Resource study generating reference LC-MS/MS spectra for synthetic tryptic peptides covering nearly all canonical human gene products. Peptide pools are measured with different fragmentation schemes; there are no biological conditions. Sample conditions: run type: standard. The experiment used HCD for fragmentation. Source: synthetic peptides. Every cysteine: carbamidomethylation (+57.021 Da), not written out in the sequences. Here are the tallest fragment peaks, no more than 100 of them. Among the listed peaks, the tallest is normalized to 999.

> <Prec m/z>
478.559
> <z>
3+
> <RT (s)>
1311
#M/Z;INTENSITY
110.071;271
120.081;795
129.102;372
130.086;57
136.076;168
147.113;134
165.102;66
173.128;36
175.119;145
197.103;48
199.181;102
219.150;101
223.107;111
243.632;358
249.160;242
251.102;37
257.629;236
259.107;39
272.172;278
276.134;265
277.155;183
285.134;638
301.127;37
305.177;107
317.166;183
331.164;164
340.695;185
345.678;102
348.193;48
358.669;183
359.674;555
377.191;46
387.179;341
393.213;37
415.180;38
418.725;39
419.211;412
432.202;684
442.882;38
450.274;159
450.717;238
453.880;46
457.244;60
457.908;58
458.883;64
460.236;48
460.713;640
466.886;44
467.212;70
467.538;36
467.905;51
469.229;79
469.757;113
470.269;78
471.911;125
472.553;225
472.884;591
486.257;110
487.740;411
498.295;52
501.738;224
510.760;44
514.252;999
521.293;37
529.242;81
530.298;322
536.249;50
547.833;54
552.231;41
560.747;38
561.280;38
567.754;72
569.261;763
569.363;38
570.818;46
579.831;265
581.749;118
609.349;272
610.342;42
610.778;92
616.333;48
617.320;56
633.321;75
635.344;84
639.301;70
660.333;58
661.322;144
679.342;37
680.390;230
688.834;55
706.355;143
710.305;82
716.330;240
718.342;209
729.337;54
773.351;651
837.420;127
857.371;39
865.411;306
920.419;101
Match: GRYHFGFHCPR
Confidence: almost certain
Formula: C65H88N22O14S
Monoisotopic mass: 1432.6571 Da
Share of listed intensity explained: 59%
Bond coverage: 9 of 10
Measured neutral mass: 1432.655 Da
Stretches of unproven order: G1-R2
Assignments:
y1 +R: 175.119
y2 +P: 272.172
y3 +C: 432.202
y4 +H: 569.261
y4++: 285.134
y5 +F: 716.330
y5++: 358.669
y6 +G: 773.351
y6++: 387.179
y7 +F: 920.419
y7++: 460.713
y8++ +H: 529.242
y9++ +Y: 610.778
b3 +GRY: 377.191
b4 +H: 514.252
b4++: 257.629
b5 +F: 661.322
b5++: 331.164
b6 +G: 718.342
b6++: 359.674
b7 +F: 865.411
b8++ +H: 501.738
b9++ +C: 581.749
y4-NH3: 552.231
b2-NH3: 197.103
a4: 486.257
a5: 633.321
a7: 837.420
parent-H2O+++: 472.553
parent-NH3+++: 472.884
internal YH: 301.127
imm(H): 110.071
imm(F): 120.081
imm(Y): 136.076